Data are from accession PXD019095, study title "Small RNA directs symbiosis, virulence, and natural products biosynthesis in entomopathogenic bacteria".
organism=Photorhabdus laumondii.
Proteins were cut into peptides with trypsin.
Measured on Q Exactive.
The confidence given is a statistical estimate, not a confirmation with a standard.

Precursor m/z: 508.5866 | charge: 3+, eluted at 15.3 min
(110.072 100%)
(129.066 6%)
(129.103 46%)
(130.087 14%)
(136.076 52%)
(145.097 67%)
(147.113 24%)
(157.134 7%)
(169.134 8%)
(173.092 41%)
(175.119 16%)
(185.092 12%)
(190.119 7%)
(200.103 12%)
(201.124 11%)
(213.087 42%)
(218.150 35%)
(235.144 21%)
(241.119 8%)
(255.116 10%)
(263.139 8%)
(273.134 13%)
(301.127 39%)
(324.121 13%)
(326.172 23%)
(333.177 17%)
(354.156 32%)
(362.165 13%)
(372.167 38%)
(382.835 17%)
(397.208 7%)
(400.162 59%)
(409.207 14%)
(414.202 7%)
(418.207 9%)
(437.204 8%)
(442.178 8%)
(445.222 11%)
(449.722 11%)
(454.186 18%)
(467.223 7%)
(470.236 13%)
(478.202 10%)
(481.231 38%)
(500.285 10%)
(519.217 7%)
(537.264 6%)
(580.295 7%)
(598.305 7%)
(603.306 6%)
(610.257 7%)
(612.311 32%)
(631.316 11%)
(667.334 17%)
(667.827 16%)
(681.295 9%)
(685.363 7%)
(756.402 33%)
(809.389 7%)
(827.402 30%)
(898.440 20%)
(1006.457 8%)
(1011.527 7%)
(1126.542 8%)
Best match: TAQPDLAGTAQHN(+0.98)AK - confident, 99%
PTMs: deamidation on N13 | Precursor error: +0.3 ppm | Explained intensity: 46% | Bonds covered: 10 of 14 | Source protein: N5-carboxyaminoimidazole ribonucleotide mutase (purE, A0A6L9JJZ8) | Position in protein: 2-16 | Observed mass: 1522.738 Da
Assigned peaks: 110.072 -> imm H | 129.103 -> y1-18 | 130.087 -> y1-17 | 145.097 -> a2 | 147.113 -> y1 | 173.092 -> b2 | 201.124 -> y2-17 | 218.150 -> y2 | 326.172 -> int. PDL | 333.177 -> y3 | 397.208 -> int. PDLA | 414.202 -> y8^2 | 449.722 -> y9^2 | 470.236 -> y4 | 603.306 -> y12-18^2 | 612.311 -> y12^2 | 667.334 -> y13-18^2 | 667.827 -> y13-17^2 | 809.389 -> y8-18 | 827.402 -> y8 | 898.440 -> y9 | 1011.527 -> y10 | 1126.542 -> y11